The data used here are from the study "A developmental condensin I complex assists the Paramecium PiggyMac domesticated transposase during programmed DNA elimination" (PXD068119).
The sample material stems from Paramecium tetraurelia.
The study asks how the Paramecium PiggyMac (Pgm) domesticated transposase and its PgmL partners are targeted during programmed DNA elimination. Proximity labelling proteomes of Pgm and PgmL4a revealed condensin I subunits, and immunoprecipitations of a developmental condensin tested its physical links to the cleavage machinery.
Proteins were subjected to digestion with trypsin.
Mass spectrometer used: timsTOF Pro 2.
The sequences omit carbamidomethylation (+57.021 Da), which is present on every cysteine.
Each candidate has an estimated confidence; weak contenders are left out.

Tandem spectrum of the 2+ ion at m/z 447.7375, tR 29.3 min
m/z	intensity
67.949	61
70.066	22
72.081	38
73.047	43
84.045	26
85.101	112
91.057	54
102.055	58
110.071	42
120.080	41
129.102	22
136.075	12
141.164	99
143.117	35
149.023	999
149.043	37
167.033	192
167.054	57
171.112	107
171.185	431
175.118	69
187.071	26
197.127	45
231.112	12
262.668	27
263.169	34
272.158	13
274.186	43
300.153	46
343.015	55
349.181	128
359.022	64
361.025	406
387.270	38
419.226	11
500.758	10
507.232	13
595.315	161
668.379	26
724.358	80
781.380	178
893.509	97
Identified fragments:
mz,ion
175.12,y1 +R
349.18,y3 +SS
595.32,y5 +FV
724.36,y6 +E
781.38,y7 +G
171.11,b2 +LG
300.15,b3 +E
143.12,a2
272.16,a3
72.08,imm(V)
84.05,imm(E-18)
102.06,imm(E)
120.08,imm(F)
Proposed peptides: {"LGEFVSSR": "secure"}
Mods: none
Molecular formula: C39H63N11O13
Error: -0.3 ppm
Backbone bonds with an ion: 5 of 7
Measured neutral mass: 893.460 Da
Order taken from the database: F4-V5